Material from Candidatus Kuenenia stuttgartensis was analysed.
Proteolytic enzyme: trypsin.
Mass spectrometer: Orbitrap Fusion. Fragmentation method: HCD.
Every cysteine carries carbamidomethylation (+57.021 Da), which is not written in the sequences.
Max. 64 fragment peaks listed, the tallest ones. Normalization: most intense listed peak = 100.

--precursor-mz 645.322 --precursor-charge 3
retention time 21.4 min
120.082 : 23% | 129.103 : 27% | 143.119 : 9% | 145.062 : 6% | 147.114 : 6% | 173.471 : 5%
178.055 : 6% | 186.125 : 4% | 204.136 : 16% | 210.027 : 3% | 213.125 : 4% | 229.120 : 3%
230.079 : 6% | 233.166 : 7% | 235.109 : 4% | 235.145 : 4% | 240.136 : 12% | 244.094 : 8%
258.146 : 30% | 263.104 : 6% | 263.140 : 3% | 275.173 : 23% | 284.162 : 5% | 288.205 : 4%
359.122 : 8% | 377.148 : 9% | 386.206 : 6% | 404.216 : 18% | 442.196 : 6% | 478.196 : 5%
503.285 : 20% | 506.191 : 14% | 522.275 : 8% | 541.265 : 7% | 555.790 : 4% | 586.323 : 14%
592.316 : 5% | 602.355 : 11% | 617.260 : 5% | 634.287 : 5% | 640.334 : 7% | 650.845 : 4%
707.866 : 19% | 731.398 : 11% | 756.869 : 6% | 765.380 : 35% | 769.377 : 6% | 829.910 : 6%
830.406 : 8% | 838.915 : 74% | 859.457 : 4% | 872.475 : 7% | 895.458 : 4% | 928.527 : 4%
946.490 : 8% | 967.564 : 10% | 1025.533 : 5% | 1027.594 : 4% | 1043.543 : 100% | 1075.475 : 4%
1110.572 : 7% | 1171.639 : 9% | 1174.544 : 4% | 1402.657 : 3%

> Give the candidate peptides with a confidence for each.
SGIFDNEKPSQEVVEAGK
Confidence in the match: very strong

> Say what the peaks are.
{"1043.54": "y10", "838.92": "y15++", "765.38": "y14++", "258.15": "b3", "129.10": "y1-H2O", "120.08": "F immonium", "275.17": "y3", "503.29": "y5", "707.87": "y13++", "404.22": "y4", "204.14": "y2", "506.19": "FDNE internal", "586.32": "y11++", "240.14": "b3-H2O", "731.40": "y7", "602.36": "y6", "1171.64": "y11", "377.15": "FDN internal", "359.12": "DNE internal", "830.41": "b15++", "244.09": "NE internal", "946.49": "y9", "522.28": "y10++", "541.27": "PSQEV internal", "640.33": "PSQEVV internal", "442.20": "PSQE internal", "230.08": "DN internal", "145.06": "b2", "263.10": "FD internal", "147.11": "y1", "386.21": "y4-H2O", "756.87": "b14-H2O++", "829.91": "y15-H2O++", "1025.53": "y10-H2O", "634.29": "b6", "617.26": "b6-NH3", "895.46": "y16++", "186.13": "y2-H2O", "859.46": "y8", "235.11": "FD-CO internal", "650.85": "y12++", "229.12": "EV internal"}

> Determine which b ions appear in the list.
b2, b3, b6 and b15.

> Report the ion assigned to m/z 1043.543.
m/z 1043.543, ion y10, the last 10 residues (PSQEVVEAGK), charge 1+.

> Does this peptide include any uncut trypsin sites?
No missed cleavages.

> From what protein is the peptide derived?
Hypothetical (Tetraheme) protein (KSMBR1_1463, Q1PZE9, Kuenenia stuttgartiensis), residues 402 to 419 (other genes whose proteins hold it: 1).